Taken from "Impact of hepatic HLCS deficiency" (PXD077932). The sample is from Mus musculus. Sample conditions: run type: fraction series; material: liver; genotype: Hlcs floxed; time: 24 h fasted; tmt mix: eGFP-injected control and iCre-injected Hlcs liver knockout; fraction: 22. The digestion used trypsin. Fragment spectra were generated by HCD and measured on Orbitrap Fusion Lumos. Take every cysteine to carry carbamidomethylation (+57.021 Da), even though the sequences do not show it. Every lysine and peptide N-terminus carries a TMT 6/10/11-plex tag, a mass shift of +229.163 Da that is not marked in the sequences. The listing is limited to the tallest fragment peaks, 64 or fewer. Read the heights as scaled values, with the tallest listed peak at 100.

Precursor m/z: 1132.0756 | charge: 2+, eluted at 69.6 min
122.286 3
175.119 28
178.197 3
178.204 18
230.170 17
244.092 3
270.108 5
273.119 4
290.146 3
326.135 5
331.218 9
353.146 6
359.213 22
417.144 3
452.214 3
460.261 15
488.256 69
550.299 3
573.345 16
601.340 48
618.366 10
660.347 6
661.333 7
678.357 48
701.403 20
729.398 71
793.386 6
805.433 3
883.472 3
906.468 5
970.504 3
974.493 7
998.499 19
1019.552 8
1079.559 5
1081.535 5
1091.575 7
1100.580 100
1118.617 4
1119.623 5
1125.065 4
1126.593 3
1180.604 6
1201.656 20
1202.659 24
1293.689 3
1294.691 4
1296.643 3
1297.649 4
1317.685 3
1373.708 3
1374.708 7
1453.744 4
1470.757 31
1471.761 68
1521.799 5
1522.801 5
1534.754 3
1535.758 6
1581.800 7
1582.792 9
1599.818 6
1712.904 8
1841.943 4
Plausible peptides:
- EEIQPGDM[Oxidation]VIIDQFIDR: almost certain
Modified residues: oxidation on M8
Cleavages seen: 14 of 16
From protein: S-methyl-5'-thioadenosine phosphorylase (Mtap, Q9CQ65)
Residues: 100-116
Organism: Mus musculus
Peak identities:
729.398 → b4
488.256 → b2
678.357 → y5
601.340 → b3
1470.757 → y13-64
175.119 → y1
1202.659 → y10-64 M+1
359.213 → b1
701.403 → a4
1201.656 → y10-64
998.499 → b7
230.170 → whole tag
573.345 → a3
460.261 → a2
331.218 → a1
1019.552 → y8
661.333 → y5-17
660.347 → y5-18
1180.604 → b9-64
793.386 → y6
906.468 → y7
270.108 → PGD internal
1522.801 → b12-64 M+1
1119.623 → y9 M+1
1081.535 → b8-64
1521.799 → b12-64
1294.691 → b10-64 M+1
1118.617 → y9
273.119 → y2-17
1453.744 → b11-17
550.299 → y4
1293.689 → b10-64
1534.754 → y13
883.472 → b6
1373.708 → y12-64
417.144 → PGDM[Oxidation] internal
970.504 → a7
290.146 → y2
244.092 → DQ internal